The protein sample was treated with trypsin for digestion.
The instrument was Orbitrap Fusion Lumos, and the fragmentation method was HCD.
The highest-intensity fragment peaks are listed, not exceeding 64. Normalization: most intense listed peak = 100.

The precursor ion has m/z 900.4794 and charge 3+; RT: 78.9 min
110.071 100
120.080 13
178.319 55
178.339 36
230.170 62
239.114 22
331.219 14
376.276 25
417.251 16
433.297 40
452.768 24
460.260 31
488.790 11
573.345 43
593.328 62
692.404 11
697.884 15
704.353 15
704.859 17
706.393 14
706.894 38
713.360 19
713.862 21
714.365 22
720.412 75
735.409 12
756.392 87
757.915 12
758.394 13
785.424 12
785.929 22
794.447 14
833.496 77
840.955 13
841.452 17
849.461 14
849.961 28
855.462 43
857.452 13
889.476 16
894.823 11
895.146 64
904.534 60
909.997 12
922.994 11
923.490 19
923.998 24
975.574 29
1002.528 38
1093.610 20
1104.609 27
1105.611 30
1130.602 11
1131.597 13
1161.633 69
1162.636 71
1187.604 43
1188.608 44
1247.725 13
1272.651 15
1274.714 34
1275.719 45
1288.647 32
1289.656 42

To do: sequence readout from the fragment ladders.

The 3+ precursor at m/z 900.4794 corresponds to a neutral mass of 2698.416 Da.

Reading the y ions from the C-terminus, with water plus a proton (19.018) as the start:
y1 376.276: +357.258 = K(+229.16)
y2 433.297: +57.021 = G
y3 593.328: +160.031 = C(+57.02)
y4 756.392: +163.064 = Y
y5 855.462: +99.070 = V
y6 1002.528: +147.066 = F
y8 1187.604: +185.076 = a gap that may be A + N, or G + Q (this step gives no order)
y9 1288.647: +101.043 = T
Last y ion to whole peptide (MH+): 1410.78 = a gap, not read here

From a start of one proton (1.007), the b ions read from the N-terminal end:
b1 331.219: +330.212 = T with the terminal +229.16
b2 460.260: +129.041 = E
b3 573.345: +113.085 = L/I
b4 720.412: +147.067 = F
b5 833.496: +113.084 = L/I
b6 904.534: +71.038 = A
b7 975.574: +71.040 = A
b8 1104.609: +129.035 = E
b9 1161.633: +57.024 = G
b10 1274.714: +113.081 = L/I

The complement of y 1288.647 lies 137.07 from b 1274.714: H

What the steps support is [+229.1629]-TELFLAAEGLHT[gap 185.076]FVYC[+57.0215]GK[+229.1629]; they leave the rest open. L stands for leucine or isoleucine, which have the same mass.

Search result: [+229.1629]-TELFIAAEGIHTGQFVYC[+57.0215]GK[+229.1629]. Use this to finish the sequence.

Gap 185.076 -> GQ (185.080)
Calculated mass 2698.419 Da; observed 2698.416 Da.

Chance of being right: 99%
Interpreted peaks:
  110.071 immonium H
  120.080 immonium F
  230.170 intact tag
  239.114 internal HT
  331.219 b1
  376.276 y1
  433.297 y2
  460.260 b2
  573.345 b3
  593.328 y3
  704.353 y10-H2O^2+
  704.859 y10-H2O^2+ isotope
  706.393 b11^2+
  713.360 y10^2+
  713.862 y10^2+ isotope
  714.365 y10^2+ 2nd isotope
  720.412 b4
  756.392 y4
  785.424 b13^2+
  785.929 b13^2+ isotope
  833.496 b5
  849.461 b14^2+
  855.462 y5
  904.534 b6
  922.994 b15^2+
  923.490 b15^2+ isotope
  923.998 b15^2+ 2nd isotope
  975.574 b7
  1002.528 y6
  1104.609 b8
  1105.611 b8 isotope
  1161.633 b9
  1162.636 b9 isotope
  1187.604 y8
  1188.608 y8 isotope
  1274.714 b10
  1275.719 b10 isotope
  1288.647 y9
  1289.656 y9 isotope